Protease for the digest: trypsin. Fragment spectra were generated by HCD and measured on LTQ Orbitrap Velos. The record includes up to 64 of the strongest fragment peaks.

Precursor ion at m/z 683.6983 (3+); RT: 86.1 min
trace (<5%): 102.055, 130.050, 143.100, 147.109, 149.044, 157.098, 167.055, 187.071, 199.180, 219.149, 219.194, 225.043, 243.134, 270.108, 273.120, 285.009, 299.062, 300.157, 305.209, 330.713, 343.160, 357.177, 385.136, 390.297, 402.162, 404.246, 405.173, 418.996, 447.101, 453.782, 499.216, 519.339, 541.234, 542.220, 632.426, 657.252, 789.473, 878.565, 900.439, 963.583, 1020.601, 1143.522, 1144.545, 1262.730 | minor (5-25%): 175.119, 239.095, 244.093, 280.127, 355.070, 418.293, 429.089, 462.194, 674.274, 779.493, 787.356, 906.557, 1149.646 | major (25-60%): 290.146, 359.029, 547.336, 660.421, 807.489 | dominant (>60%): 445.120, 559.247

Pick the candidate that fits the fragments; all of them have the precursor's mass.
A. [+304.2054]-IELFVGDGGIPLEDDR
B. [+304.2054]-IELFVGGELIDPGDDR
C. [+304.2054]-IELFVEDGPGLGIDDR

Pick B, [+304.2054]-IELFVGGELIDPGDDR. Ion types: b and y; matched: 10 for A, 19 for B and 9 for C.

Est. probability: 0.99
Annotated peaks:
ion	m/z
immonium E	102.055
int VG	157.098
y1	175.119
int GE	187.071
int EL	243.134
int GGE	244.093
int DPG	270.108
y2-NH3	273.120
y5(2+)	280.127
y2	290.146
int GEL	300.157
cleaved tag	305.209
int VGGE	343.160
int GGEL	357.177
int DPGD	385.136
a1	390.297
y3	405.173
b1	418.293
y4	462.194
a2	519.339
y5-H2O	541.234
y5-NH3	542.220
b2	547.336
y5	559.247
a3	632.426
y6-NH3	657.252
b3	660.421
y6	674.274
a4	779.493
y7	787.356
b4-H2O	789.473
b4	807.489
a5	878.565
y8	900.439
b5	906.557
b6	963.583
b7	1020.601
y11	1143.522
b8	1149.646
b9	1262.730